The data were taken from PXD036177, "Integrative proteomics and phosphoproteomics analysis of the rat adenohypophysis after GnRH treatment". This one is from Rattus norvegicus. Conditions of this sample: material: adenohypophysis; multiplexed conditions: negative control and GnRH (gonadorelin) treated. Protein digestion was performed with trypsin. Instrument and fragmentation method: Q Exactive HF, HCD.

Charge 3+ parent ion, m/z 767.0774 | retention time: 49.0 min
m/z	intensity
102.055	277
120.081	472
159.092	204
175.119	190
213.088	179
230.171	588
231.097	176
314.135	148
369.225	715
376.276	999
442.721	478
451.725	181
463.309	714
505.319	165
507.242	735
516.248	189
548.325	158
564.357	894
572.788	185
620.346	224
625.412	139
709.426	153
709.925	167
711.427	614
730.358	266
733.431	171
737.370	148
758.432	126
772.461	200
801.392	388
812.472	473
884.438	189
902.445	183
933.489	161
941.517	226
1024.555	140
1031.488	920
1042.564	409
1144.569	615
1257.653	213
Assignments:
376.276: y1 +K[+229.1629]
463.309: y2 +S
564.357: y3 +T
711.427: y4 +F
812.472: y5 +T
941.517: y6 +E
1042.564: y7 +T
730.358: b5
801.392: b6 +A
902.445: b7 +T
1031.488: b8 +E
1144.569: b9 +L
1257.653: b10 +I
1024.555: y7-H2O
884.438: b7-H2O
213.088: internal TE-H2O
231.097: internal TE
102.055: Imm-E
120.081: Imm-F
230.171: tag ion
Candidate: [+229.1629]-NAEGEATELITETFTSK[+229.1629]
How sure: high
Other candidates: none close
PTMs: a TMT 6/10/11-plex tag on the N-terminus and a TMT 6/10/11-plex tag on K17
Elemental formula: C94[13C]8H165N21[15N]2O36
Calculated mass: 2298.1997 Da
Matched intensity: 65%
Source protein: General transcription and DNA repair factor IIH helicase/translocase subunit XPB (Ercc3, Q4G005)
Location: 201-217
Precursor neutral mass: 2298.210 Da
Residues whose order the peaks leave open: N1-E5